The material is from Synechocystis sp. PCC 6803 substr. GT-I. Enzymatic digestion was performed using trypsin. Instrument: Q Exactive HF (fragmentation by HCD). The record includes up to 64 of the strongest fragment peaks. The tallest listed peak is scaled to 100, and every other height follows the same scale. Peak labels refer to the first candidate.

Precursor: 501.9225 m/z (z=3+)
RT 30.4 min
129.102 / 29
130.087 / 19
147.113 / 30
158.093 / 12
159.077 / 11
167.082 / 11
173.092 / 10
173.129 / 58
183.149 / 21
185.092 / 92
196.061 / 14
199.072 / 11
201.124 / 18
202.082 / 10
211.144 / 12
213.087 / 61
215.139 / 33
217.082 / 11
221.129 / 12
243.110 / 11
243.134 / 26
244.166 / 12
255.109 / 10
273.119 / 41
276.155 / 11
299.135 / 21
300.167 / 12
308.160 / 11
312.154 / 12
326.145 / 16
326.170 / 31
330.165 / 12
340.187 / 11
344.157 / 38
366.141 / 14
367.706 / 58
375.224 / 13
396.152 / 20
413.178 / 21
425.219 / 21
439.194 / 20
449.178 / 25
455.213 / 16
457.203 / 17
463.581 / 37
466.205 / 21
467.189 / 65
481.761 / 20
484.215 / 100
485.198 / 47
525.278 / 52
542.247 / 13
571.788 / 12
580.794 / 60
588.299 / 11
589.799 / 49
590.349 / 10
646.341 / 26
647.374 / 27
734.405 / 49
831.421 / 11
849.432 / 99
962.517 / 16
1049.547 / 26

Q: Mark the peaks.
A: 147.113: y1; 276.155: y2; 375.224: y3; 590.349: y5; 647.374: y6; 734.405: y7; 367.706: y7++; 849.432: y8; 425.219: y8++; 962.517: y9; 481.761: y9++; 1049.547: y10; 525.278: y10++; 589.799: y11++; 646.341: y12++; 463.581: y13+++; 213.087: b2; 326.170: b3; 455.213: b4; 542.247: b5; 129.102: y1-H2O; 130.087: y1-NH3; 831.421: y8-H2O; 580.794: y11-H2O++; 308.160: b3-H2O; 185.092: a2; 173.129: SI-CO internal; 183.149: PL-CO internal; 199.072: ES-H2O internal; 201.124: SI internal; 211.144: PL internal; 215.139: LE-CO internal; 217.082: ES internal; 243.134: LE internal; 312.154: LES-H2O internal; 330.165: LES internal; 340.187: PLE internal

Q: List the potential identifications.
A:
- DPLESIDSGSKVEK (99%)